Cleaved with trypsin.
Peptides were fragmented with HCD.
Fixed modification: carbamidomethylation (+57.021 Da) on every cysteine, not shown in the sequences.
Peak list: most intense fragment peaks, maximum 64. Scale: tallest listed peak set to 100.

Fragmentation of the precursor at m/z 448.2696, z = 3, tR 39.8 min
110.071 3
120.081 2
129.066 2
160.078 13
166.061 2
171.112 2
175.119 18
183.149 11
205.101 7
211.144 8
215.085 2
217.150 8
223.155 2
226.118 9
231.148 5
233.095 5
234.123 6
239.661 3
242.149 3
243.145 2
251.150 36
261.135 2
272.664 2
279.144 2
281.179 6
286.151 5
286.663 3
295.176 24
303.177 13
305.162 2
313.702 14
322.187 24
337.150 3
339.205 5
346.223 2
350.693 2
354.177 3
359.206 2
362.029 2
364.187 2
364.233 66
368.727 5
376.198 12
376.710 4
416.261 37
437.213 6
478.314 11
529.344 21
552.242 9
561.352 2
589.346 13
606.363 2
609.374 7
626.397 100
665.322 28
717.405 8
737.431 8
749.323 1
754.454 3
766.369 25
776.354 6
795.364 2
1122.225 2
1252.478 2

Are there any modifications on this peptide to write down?
No modifications to list.

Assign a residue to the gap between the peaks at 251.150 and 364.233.
Spacing 113.083 -> leucine or isoleucine (L/I), residue mass 113.084.

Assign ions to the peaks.
175.119  y1+
303.177  y2+
416.261  y3+
529.344  y4+
626.397  y5+
313.702  y5++
754.454  y6+
251.150  b2+
364.233  b3+
231.148  b4++
589.346  b5+
295.176  b5++
717.405  b6+
359.206  b6++
286.151  y2-NH3+
609.374  y5-NH3+
737.431  y6-NH3+
346.223  b3-H2O+
286.663  b5-NH3++
350.693  b6-NH3++
223.155  a2+
561.352  a5+
183.149  int(LP-CO)
211.144  int(LP)
226.118  int(PQ)
242.149  int(LQ)
339.205  int(LPQ)
354.177  int(PQQ)
110.071  imm(H)

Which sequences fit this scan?
LHLPQQPLLQR - firm